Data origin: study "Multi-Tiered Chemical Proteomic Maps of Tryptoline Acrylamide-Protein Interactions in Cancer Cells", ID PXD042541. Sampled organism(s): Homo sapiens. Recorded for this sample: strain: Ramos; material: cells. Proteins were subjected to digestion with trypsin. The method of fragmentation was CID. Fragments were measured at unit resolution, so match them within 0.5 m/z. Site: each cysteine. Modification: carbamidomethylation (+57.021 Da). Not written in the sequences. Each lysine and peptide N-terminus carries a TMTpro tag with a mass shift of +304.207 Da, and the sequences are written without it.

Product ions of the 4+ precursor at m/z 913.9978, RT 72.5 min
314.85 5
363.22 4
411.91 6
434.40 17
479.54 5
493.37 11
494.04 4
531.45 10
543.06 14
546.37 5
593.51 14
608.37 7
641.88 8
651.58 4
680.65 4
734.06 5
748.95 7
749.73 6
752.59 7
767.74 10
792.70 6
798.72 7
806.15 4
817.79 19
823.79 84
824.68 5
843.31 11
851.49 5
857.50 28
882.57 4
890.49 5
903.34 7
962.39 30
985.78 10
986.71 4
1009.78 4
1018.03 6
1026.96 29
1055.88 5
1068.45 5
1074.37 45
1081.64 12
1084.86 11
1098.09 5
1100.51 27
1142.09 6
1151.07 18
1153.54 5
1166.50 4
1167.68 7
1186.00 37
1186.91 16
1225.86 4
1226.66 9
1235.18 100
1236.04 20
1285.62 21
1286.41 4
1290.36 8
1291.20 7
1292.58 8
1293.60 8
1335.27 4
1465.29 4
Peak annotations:
434.40  b1
531.45  b2
543.06  b7++
593.51  b8++
680.65  y11++
767.74  y19+++
798.72  y13++
823.79  y21+++
962.39  y16++
985.78  b6
986.71  b6 M+1
1026.96  y17++
1055.88  y7-H2O
1074.37  y28+++
1084.86  b7
1100.51  y18++
1151.07  y19++
1186.00  b8
1186.91  b8 M+1
1285.62  y22++
Leading candidate: EPPPPYVTPATFETPEVHAGTGVVGNKPR [0.99]
Mods: only the fixed ones | Elemental formula: C154[13C]14H260N38[15N]4O48 | Monoisotopic mass: 3651.9546 Da | Cleavages seen: 11 of 28 | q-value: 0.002 | Taxon: Homo sapiens | Precursor neutral mass: 3651.962 Da